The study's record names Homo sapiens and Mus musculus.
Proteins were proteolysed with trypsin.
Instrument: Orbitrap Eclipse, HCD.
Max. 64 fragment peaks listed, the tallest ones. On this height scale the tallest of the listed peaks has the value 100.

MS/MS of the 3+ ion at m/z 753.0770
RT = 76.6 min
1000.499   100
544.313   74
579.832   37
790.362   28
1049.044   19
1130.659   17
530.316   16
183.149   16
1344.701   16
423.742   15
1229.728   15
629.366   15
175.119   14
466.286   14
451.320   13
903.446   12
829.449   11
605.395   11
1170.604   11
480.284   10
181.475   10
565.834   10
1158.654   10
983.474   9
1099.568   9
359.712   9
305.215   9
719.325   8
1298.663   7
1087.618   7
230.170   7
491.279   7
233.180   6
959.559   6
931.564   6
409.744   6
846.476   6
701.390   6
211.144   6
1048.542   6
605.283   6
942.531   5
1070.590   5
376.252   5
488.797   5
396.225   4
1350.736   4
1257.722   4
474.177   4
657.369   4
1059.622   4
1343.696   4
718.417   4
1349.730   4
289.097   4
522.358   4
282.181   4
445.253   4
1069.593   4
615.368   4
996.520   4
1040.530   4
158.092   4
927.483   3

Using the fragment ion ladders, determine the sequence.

Charge 3+ and m/z 753.0770 put the neutral mass of the precursor at 2256.209 Da.

y ions: C-terminus first, starting mass water plus a proton (19.018):
y1 175.119: +156.101 = R
y(n) 445.253: +270.134 = tentatively N + R, order unknown
y(n) 605.283: +160.030 = C(+57.02)
y(n) 719.325: +114.042 = N
y(n) 790.362: +71.037 = A
y(n) 903.446: +113.084 = L/I
y(n) 1000.499: +97.053 = P
y(n) 1099.568: +99.069 = V
y(n) 1170.604: +71.036 = A
y(n) 1298.663: +128.059 = Q
End of the y ladder to MH+: 958.55 = a stretch of undetermined residues

For the b series, read from the N-terminus and start from a proton (1.007):
b(n) 718.417: +717.410 = a stretch of undetermined residues
b(n) 846.476: +128.059 = Q
b(n) 959.559: +113.083 = L/I
b(n) 1087.618: +128.059 = Q
b(n) 1158.654: +71.036 = A
b(n) 1257.722: +99.068 = V

The steps fix [717.410 Da]QLQAVPLANC(cam)[270.134 Da]R, where a mass stands for residues that they leave open. L stands for leucine or isoleucine, which have the same mass.

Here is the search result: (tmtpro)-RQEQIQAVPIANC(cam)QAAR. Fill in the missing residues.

717.410: (tmtpro)-RQE, 717.409 by calculation
270.134: QAA, 270.133 by calculation
Peptide mass: 2256.208 Da (calculated).

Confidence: 99%
Matched peaks: {"y1": 175.119, "y4": 445.253, "y5": 605.283, "y6": 719.325, "y7": 790.362, "y8": 903.446, "y9": 1000.499, "y10": 1099.568, "y11": 1170.604, "y12": 1298.663, "b3": 718.417, "b3²⁺": 359.712, "b4": 846.476, "b4²⁺": 423.742, "b5": 959.559, "b5²⁺": 480.284, "b6": 1087.618, "b6²⁺": 544.313, "b7": 1158.654, "b7²⁺": 579.832, "b8": 1257.722, "b8²⁺": 629.366, "y1-NH3": 158.092, "y9-NH3": 983.474, "b3-NH3": 701.390, "b4-NH3": 829.449, "b5-NH3": 942.531, "b6-NH3": 1070.590, "a5": 931.564, "a6": 1059.622, "a7": 1130.659, "a8": 1229.728, "internal PI-CO": 183.149, "internal PI": 211.144, "internal PIA": 282.181, "internal C(cam)Q": 289.097, "internal QAVP": 396.225, "internal ANC(cam)Q": 474.177, "whole tag": 305.215}